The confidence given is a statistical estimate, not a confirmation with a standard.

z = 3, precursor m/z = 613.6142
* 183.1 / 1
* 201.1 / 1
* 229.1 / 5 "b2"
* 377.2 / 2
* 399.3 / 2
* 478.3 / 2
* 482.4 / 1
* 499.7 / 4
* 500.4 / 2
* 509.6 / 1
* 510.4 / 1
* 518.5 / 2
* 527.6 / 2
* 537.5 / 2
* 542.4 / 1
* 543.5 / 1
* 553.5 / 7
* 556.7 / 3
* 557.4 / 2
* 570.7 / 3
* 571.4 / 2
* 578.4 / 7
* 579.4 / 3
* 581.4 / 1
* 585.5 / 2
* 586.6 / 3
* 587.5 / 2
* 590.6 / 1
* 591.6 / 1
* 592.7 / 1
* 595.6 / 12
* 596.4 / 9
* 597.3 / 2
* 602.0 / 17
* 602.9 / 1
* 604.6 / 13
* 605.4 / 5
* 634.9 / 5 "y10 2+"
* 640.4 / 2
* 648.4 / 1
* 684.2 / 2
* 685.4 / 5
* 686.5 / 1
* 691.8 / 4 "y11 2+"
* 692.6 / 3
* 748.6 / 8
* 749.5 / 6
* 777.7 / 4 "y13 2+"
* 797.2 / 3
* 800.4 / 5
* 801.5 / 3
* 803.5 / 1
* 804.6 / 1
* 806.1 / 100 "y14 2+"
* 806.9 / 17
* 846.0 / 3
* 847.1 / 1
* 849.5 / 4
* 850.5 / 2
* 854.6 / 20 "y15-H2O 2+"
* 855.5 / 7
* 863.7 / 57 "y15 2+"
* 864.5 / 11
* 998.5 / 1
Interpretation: IDGGNNYSTNYQDHLK (99%)
Modifications: none | Molecular formula: C78H115N23O29 | Share of listed intensity explained: 48% | Cleavages seen: 5 of 15 | From protein: Endolytic murein transglycosylase (mltG, Q18B90) | Neutral mass: 1837.821 Da | Residues the ladder does not order: G4-N5, Y7-K16

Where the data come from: Species of origin: Clostridioides difficile 630. The sample: strain: 630Δerm; material: cells; extract: cytosolic protein fraction; medium: brain heart infusion (BHI) complex medium; time: late exponential phase; internal standard: 15N-labelled cells grown on 15N-CDCM. The peptides come from proteins digested with trypsin. The fragmentation method was CID, and the measurements were made on LTQ Orbitrap Velos. Expect fragment mass errors of up to 0.5 m/z.